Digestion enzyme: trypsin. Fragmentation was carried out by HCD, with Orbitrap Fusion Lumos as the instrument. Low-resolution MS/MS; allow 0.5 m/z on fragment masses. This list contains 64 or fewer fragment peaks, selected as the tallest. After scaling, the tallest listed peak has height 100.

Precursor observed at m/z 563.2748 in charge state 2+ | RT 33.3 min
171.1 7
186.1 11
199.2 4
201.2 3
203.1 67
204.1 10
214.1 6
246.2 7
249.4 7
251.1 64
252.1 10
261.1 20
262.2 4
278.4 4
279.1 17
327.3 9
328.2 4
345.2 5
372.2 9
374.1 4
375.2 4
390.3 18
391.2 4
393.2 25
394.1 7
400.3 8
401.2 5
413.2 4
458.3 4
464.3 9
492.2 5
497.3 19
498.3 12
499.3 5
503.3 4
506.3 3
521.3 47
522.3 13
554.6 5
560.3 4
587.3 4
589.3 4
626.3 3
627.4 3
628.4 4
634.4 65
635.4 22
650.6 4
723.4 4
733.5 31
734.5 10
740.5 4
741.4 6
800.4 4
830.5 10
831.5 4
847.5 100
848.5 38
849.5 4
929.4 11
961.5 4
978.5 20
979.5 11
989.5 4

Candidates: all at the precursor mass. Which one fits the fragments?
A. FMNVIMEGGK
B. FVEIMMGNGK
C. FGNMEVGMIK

A

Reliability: almost certain
Annotated peaks: 186.1 [y2-H2O] | 204.1 [y2] | 251.1 [a2] | 261.1 [b2-H2O or y3] | 279.1 [b2] | 372.2 [y4-H2O] | 375.2 [b3-H2O] | 390.3 [y4] | 391.2 [y4 isotope] | 393.2 [b3] | 394.1 [b3 isotope] | 464.3 [a4] | 492.2 [b4] | 503.3 [y5-H2O] | 521.3 [y5] | 522.3 [y5 isotope] | 587.3 [b5-H2O] | 634.4 [y6] | 635.4 [y6 isotope] | 733.5 [y7] | 734.5 [y7 isotope] | 830.5 [y8-NH3] | 831.5 [y8-NH3 isotope] | 847.5 [y8] | 848.5 [y8 isotope] | 978.5 [y9] | 979.5 [b9]